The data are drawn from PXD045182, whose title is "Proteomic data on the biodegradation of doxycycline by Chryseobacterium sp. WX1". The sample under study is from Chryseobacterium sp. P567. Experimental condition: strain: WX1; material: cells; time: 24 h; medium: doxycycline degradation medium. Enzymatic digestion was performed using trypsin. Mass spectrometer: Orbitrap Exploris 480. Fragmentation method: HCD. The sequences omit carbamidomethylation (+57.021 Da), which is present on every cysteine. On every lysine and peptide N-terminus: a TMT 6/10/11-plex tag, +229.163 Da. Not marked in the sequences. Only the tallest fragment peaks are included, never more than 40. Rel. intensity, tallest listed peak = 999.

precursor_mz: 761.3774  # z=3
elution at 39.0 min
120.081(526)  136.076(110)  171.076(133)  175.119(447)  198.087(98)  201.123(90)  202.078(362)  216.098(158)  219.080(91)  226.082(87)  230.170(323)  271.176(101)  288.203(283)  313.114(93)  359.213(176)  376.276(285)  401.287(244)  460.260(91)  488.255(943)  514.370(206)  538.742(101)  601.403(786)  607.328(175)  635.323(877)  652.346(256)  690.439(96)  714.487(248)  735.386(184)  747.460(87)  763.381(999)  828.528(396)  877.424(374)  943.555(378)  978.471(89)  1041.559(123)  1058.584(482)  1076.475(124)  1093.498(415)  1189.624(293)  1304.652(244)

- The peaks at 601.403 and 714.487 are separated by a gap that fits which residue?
  That is a gap of 113.084, so it matches leucine or isoleucine (L/I) (residue mass 113.084).

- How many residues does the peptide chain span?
  It contains 17 residues.

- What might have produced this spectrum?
  EEFQNTDMDDNLSLIIR [very strong]

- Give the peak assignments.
  120.081 (imm. F), 175.119 (y1), 198.087 (internal NT-H2O), 201.123 (internal LS), 216.098 (internal NT), 230.170 (cleaved tag), 271.176 (y2-NH3), 288.203 (y2), 359.213 (b1), 401.287 (y3), 460.260 (a2), 488.255 (b2), 514.370 (y4), 601.403 (y5), 607.328 (a3), 635.323 (b3), 714.487 (y6), 735.386 (a4), 763.381 (b4), 828.528 (y7), 877.424 (b5), 943.555 (y8), 978.471 (b6), 1041.559 (y9-NH3), 1058.584 (y9), 1076.475 (b7-NH3), 1093.498 (b7), 1189.624 (y10), 1304.652 (y11)

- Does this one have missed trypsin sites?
  None.